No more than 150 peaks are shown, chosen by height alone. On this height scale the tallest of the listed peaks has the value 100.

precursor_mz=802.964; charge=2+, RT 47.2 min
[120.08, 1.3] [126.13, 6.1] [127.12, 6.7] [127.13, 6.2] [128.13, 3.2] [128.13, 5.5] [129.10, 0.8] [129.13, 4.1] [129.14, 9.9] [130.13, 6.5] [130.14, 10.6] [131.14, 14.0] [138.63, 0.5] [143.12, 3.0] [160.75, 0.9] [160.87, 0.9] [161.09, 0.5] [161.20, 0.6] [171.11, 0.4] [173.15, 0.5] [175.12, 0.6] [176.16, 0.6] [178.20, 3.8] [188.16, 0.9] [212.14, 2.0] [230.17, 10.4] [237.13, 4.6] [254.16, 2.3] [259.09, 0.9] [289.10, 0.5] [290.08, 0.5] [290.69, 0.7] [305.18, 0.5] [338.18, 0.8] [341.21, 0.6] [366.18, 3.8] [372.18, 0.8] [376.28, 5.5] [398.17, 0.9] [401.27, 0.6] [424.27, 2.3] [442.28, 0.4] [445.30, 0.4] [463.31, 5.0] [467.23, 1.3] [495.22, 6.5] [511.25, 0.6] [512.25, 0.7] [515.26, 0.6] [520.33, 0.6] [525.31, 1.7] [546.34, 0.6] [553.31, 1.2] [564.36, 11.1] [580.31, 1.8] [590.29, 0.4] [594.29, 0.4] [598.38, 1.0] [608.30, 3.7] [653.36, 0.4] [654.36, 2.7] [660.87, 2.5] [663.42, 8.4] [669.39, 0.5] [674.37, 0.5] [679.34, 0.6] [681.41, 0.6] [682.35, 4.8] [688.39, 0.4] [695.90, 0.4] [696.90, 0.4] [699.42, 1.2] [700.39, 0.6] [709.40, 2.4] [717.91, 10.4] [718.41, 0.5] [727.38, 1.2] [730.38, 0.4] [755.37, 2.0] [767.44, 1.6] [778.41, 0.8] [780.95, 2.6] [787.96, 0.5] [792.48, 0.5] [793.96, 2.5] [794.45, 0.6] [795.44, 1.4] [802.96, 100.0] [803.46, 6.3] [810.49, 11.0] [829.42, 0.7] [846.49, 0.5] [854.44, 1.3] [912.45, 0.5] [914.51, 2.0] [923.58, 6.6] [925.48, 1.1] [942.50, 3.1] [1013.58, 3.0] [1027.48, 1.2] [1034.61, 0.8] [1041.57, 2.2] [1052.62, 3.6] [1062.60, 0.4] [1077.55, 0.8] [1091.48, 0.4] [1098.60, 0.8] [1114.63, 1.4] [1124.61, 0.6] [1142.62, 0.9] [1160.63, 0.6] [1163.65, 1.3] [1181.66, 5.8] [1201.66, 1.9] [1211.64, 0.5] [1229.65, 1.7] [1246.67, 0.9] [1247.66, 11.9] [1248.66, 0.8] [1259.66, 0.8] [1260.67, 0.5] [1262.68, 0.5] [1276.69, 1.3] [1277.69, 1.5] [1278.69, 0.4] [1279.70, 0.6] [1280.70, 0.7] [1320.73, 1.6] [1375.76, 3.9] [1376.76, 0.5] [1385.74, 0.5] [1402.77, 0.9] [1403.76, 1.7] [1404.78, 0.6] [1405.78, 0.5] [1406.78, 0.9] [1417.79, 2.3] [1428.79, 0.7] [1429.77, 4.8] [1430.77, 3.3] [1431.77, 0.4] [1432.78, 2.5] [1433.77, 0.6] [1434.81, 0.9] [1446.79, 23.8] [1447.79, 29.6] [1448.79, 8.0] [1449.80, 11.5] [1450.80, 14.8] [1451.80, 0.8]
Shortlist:
* AVPREELFVTSK[TMT6plex]	secure
Modifications: a TMT 6/10/11-plex tag on K12 | Backbone bonds with an ion: 11 of 11 | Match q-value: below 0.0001 | Residues the ladder does not order: none
Matched peaks:
120.08: immonium F
126.13: tag reporter
127.12: tag reporter
127.13: tag reporter
128.13: tag reporter
128.13: tag reporter
129.13: tag reporter
129.14: tag reporter
130.13: tag reporter
130.14: tag reporter
131.14: tag reporter
143.12: a2
171.11: b2
230.17: tag ion
372.18: int EEL
376.28: y1
424.27: b4
445.30: y2-H2O
463.31: y2
512.25: int PREE
525.31: a5
546.34: y3-H2O
553.31: b5
564.36: y3
654.36: a6
660.87: y9-NH3++
663.42: y4
669.39: y9++
682.35: b6
709.40: y10-NH3++
717.91: y10++
718.41: y10++ M+1
767.44: y11++
778.41: b7-NH3
792.48: y5-H2O
793.96: parent-H2O++
794.45: parent-H2O++ M+1
795.44: b7
802.96: parent++
803.46: parent++ M+1
810.49: y5
914.51: a8
923.58: y6
925.48: b8-NH3
942.50: b8
1013.58: a9
1034.61: y7-H2O
1041.57: b9
1052.62: y7
1114.63: a10
1124.61: b10-H2O
1142.62: b10
1163.65: y8-H2O
1181.66: y8
1201.66: a11
1211.64: b11-H2O
1229.65: b11
1320.73: y9-NH3
1417.79: y10-NH3
1434.81: y10

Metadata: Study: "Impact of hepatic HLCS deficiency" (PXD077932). The sample originates from Mus musculus. Experimental condition: run type: fraction series; material: liver; genotype: Hlcs floxed; time: 24 h fasted; tmt mix: eGFP-injected control and iCre-injected Hlcs liver knockout; fraction: 16. Proteolysis: trypsin. Note that the data were acquired on Orbitrap Fusion Lumos with HCD fragmentation.